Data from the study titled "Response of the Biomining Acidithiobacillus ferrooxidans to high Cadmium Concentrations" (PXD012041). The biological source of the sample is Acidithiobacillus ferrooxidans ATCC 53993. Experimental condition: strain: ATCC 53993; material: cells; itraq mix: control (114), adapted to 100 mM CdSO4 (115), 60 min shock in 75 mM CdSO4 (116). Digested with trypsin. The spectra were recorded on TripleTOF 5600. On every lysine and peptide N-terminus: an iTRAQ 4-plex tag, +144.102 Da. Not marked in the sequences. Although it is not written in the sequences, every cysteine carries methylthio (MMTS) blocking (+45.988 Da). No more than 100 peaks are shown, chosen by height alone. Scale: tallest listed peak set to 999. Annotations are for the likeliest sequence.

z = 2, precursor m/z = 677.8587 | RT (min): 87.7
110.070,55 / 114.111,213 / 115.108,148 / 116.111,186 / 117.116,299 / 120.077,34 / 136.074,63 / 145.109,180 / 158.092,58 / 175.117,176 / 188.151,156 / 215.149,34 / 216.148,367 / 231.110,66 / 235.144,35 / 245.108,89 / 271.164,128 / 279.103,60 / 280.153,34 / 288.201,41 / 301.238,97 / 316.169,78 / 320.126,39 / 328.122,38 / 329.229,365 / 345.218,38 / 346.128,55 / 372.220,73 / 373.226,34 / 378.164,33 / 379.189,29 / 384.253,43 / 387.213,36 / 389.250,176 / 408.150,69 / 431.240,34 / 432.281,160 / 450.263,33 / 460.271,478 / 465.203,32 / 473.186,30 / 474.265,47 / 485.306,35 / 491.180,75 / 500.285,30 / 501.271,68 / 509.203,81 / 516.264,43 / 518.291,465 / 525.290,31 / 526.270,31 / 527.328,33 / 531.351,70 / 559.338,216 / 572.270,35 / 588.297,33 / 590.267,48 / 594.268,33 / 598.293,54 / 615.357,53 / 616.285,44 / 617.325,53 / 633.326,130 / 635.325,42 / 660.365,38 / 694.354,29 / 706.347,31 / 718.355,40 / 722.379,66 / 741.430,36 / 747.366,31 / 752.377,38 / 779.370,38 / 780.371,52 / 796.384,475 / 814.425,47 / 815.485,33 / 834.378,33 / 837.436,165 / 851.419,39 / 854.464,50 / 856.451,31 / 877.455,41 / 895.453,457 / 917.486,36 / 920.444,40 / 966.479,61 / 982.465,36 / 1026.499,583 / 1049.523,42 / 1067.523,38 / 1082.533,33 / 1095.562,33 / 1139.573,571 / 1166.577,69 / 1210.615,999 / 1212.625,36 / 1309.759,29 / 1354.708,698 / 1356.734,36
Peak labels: 114.111 is tag reporter | 115.108 is tag reporter | 116.111 is tag reporter | 117.116 is tag reporter | 136.074 is imm(Y) | 145.109 is cleaved tag | 158.092 is y1-NH3 | 175.117 is y1 | 188.151 is a1 | 216.148 is b1 | 288.201 is y2 | 301.238 is a2 | 329.229 is b2 | 372.220 is y3-NH3 | 373.226 is y3-NH3 isotope | 378.164 is internal VYD | 389.250 is y3 | 432.281 is a3 | 460.271 is b3 | 500.285 is y4-H2O | 501.271 is y4-NH3 | 509.203 is internal MVYD | 518.291 is y4 | 559.338 is b4 | 616.285 is y5-NH3 | 633.326 is y5 | 779.370 is y6-NH3 | 796.384 is y6 | 837.436 is b6 | 877.455 is y7-H2O | 895.453 is y7 | 966.479 is b7 | 1026.499 is y8 | 1049.523 is b8-H2O | 1067.523 is b8 | 1139.573 is y9 | 1354.708 is parent
Suggested sequence: ALMVYDETLR [very strong, 99%]
Modifications: only the fixed ones
Chemical formula: C57[13C]3H99N14[15N]O18S
Error: -4.1 ppm
Explained intensity: 67%
Cleavages seen: 9 of 9
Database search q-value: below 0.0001
Taxon: Acidithiobacillus ferrooxidans
Neutral mass: 1353.703 Da